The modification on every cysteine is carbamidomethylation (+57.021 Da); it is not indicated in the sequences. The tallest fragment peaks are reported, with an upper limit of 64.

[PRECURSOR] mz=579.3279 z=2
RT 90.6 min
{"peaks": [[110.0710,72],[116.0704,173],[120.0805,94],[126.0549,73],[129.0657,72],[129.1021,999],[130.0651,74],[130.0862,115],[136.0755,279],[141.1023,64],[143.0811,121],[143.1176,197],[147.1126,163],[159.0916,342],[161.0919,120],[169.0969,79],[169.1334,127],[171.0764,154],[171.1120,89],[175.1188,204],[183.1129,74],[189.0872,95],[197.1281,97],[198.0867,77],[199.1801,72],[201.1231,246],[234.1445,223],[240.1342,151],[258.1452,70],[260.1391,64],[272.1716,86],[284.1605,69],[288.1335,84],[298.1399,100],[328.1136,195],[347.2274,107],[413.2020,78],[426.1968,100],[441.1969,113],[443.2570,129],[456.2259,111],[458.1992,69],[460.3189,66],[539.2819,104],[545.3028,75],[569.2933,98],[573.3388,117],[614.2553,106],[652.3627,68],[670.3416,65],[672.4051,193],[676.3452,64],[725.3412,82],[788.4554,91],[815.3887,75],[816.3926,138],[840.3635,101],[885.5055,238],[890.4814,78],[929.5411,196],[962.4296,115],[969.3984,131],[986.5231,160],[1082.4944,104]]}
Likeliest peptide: EVSGIVLEVGR - 0.90
Mods: none | Elemental formula: C50H88N14O17 | Bonds covered: 4 of 10 | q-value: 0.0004 | Protein: Quinone oxidoreductase-like protein 1 (Cryzl1, Q921W4) | Residues: 65-75 | Neutral mass: 1156.641 Da
Ion assignments: 175.1188 is y1, 201.1231 is a2, 298.1399 is b3-H2O, 573.3388 is y5, 672.4051 is y6, 929.5411 is y9

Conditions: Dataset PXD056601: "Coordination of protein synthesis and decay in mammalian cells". The biological source of the sample is Mus musculus. The proteins had been digested by trypsin. Acquired on Orbitrap Exploris 480 with HCD.